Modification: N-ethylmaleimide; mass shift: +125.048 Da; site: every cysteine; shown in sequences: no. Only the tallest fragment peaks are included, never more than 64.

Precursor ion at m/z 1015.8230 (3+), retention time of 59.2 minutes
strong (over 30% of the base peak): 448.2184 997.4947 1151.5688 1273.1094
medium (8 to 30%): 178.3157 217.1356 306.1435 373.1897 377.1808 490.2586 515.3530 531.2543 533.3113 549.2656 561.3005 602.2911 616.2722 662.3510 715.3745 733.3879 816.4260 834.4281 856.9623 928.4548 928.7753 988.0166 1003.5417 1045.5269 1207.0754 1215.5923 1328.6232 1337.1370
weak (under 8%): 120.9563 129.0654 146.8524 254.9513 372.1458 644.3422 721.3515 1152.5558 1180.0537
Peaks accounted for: 1003.5417 = y8, 988.0166 = y17++, 1045.5269 = y18++ +D, 1151.5688 = y20++ +PD, 1215.5923 = y21++ +Q, 1273.1094 = y22++ +D, 1337.1370 = y23++ +Q, 373.1897 = b3 +MLQ, 616.2722 = b5 +QD, 1207.0754 = y21-NH3++, 1328.6232 = y23-NH3++, 217.1356 = a2
Candidates:
  MLQQDQPDDYVLATGETHPVREFVEK (90%)
Modified residues: none
Elemental formula: C133H205N35O45S
Monoisotopic mass: 3044.4550 Da
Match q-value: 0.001
Precursor neutral mass: 3044.447 Da
Order not fixed by the main ion series: M1-Q3, P7-D8, Y10-H18, P19-K26

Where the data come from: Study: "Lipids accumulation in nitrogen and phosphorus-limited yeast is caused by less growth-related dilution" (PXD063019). Organisms in this study: Yarrowia lipolytica and Rhodotorula toruloides. The sample: strain: IFO0880; material: cells; method: label-free data-dependent acquisition, Orbitrap Fusion Lumos. The peptides come from proteins digested with trypsin. Ion dissociation was performed by HCD.